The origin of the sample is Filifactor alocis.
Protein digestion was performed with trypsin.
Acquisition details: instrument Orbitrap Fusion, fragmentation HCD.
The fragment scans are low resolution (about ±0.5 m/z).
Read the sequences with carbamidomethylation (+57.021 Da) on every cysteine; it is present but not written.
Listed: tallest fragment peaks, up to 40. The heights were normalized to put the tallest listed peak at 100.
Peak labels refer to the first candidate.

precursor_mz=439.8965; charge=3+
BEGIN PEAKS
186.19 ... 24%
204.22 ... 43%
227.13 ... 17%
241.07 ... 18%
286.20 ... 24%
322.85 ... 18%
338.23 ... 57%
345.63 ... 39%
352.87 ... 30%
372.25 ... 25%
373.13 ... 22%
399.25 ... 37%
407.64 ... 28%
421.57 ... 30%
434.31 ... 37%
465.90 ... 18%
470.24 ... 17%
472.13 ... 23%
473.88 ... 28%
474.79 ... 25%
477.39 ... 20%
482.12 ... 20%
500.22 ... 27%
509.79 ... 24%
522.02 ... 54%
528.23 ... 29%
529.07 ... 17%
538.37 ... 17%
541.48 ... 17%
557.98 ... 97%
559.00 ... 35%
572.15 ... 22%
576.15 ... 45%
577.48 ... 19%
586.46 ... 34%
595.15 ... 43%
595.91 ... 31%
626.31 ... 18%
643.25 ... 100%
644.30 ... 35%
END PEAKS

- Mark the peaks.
  643.25 (b5), 557.98 (b9^2+), 338.23 (y6^2+), 576.15 (y5), 204.22 (y2), 399.25 (b3), 644.30 (b5 isotope), 586.46 (b10^2+), 528.23 (b4), 500.22 (b8^2+ or a4), 286.20 (b2), 577.48 (b10-H2O^2+)

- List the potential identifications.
  REIEDVTRDGK
ID confidence: 99%

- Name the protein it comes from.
  Small ribosomal subunit protein uS3 (rpsC, D6GQ66), residues 217 to 227.

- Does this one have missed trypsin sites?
  Yes; the enzyme missed 2, after R1 and R8.

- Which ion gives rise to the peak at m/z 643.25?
  m/z 643.25 is labelled b5, which refers to the first 5 residues (REIED), charge 1+.

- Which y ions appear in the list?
  y2, y5 and y6.